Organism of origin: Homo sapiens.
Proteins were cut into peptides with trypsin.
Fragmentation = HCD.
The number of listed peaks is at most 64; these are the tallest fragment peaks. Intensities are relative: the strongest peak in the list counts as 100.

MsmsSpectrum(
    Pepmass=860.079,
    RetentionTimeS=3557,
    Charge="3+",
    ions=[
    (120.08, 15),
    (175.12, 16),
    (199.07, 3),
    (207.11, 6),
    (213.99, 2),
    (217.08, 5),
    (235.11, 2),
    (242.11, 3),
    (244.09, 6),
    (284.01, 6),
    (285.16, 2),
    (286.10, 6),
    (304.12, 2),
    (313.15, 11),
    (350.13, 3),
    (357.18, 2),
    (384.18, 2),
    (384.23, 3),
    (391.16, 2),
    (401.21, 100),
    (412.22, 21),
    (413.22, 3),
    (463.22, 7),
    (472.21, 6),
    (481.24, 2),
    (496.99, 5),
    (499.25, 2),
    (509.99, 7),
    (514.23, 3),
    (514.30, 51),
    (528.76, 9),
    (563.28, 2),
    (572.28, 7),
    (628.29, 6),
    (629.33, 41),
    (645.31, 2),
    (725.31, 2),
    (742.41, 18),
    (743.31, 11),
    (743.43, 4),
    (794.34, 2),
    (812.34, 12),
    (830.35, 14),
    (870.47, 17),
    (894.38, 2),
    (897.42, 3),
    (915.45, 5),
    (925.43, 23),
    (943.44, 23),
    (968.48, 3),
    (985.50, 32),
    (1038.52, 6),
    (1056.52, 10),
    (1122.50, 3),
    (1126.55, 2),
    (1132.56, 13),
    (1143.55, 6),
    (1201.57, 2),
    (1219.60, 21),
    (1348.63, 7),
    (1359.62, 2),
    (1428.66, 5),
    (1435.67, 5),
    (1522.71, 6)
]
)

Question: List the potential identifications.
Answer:
1. PSGAVSEDSILSSESFDQLDLPER (99%)

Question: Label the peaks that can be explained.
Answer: {"120.08": "immonium F", "175.12": "y1", "199.07": "int. SE-H2O", "207.11": "int. SF-CO", "217.08": "int. SE", "235.11": "int. SF", "242.11": "b3", "244.09": "int. DQ", "285.16": "a4", "286.10": "int. SSE-H2O", "304.12": "int. SSE", "313.15": "b4", "350.13": "int. SFD", "357.18": "int. DQL", "384.18": "y3-NH3", "401.21": "y3", "412.22": "b5", "481.24": "b6-H2O", "499.25": "b6", "514.30": "y4", "628.29": "b7", "629.33": "y5", "725.31": "b8-H2O", "742.41": "y6", "812.34": "b9-H2O", "830.35": "b9", "870.47": "y7", "915.45": "a10", "925.43": "b10-H2O", "943.44": "b10", "968.48": "y8-NH3", "985.50": "y8", "1038.52": "b11-H2O", "1056.52": "b11", "1132.56": "y9", "1143.55": "b12", "1201.57": "y10-H2O", "1219.60": "y10", "1348.63": "y11", "1359.62": "b14", "1428.66": "b15-H2O", "1435.67": "y12", "1522.71": "y13"}

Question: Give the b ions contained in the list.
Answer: b3, b4, b5, b6, b7, b9, b10, b11, b12 and b14.

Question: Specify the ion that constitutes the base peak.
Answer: The ion y3 accounts for m/z 401.21: the last 3 residues (PER), charge 1+.

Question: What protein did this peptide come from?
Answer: NUAK family SNF1-like kinase 2 (NUAK2, Q9H093), residues 539 to 562.